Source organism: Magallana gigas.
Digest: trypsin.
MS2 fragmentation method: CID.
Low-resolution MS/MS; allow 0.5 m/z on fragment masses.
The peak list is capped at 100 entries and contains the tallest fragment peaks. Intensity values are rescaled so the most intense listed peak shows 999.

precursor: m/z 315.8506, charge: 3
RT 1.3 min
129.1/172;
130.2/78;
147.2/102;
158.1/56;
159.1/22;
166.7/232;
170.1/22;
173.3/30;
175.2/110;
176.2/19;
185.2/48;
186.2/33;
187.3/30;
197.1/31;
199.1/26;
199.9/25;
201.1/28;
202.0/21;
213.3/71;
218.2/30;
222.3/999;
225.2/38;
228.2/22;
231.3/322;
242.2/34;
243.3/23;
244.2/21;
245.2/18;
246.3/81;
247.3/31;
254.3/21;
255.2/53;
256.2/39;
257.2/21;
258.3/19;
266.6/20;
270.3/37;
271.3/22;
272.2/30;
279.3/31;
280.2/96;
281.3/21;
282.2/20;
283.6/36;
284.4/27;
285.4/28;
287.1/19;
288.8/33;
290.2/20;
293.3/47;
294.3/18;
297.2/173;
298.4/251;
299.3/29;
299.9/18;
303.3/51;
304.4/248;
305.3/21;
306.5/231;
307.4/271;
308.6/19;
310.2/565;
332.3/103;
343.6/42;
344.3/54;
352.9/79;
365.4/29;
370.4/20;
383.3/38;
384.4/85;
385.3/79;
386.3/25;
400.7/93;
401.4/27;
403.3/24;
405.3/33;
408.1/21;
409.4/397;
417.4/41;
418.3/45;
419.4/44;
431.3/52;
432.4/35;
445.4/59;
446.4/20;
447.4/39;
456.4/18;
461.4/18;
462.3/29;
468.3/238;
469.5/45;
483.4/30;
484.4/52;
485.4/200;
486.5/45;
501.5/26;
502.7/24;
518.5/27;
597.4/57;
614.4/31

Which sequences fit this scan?
KIQDEGKK (90%)

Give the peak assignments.
147.2 is y1, 332.3 is y3, 166.7 is y3^2, 461.4 is y4, 231.3 is y4^2, 409.4 is y7^2, 242.2 is b2, 485.4 is b4, 614.4 is b5, 129.1 is y1-H2O, 222.3 is y4-H2O^2, 310.2 is parent-H2O^3, 486.5 is b4 M+1